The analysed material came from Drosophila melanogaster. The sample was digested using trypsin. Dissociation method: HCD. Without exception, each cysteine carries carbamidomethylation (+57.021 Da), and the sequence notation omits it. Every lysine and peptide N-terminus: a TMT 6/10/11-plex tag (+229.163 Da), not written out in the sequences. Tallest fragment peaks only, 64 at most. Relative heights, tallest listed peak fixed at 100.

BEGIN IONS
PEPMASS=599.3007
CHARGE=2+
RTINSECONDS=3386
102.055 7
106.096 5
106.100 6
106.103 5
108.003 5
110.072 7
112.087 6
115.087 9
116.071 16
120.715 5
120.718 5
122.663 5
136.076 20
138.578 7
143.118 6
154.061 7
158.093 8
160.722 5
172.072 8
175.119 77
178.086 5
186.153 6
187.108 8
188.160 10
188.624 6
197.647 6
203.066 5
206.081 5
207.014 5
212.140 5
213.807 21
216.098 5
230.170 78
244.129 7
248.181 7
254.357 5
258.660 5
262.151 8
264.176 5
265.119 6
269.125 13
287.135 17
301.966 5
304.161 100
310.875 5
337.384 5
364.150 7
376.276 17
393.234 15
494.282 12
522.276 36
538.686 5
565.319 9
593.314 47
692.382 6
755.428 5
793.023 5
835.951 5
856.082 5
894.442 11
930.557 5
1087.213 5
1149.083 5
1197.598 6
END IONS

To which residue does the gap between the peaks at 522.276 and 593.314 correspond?
A residue mass of 71.037, that of alanine (A), matches the observed gap of 71.038.

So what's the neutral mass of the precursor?
Result 1196.587 Da; calc: (m/z − 1.00728) × 2.

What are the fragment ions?
ion	m/z
E immonium	102.055
R-NH3 immonium	112.087
Y immonium	136.076
y1-NH3	158.093
y1	175.119
internal VS	187.108
internal SD	203.066
whole tag	230.170
y2-NH3	287.135
y2	304.161
b1	393.234
a2	494.282
b2	522.276
a3	565.319
b3	593.314
b4	692.382
b6	894.442
parent	1197.598

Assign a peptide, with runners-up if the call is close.
YEAVSDER 0.99

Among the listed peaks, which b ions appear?
b1, b2, b3, b4 and b6.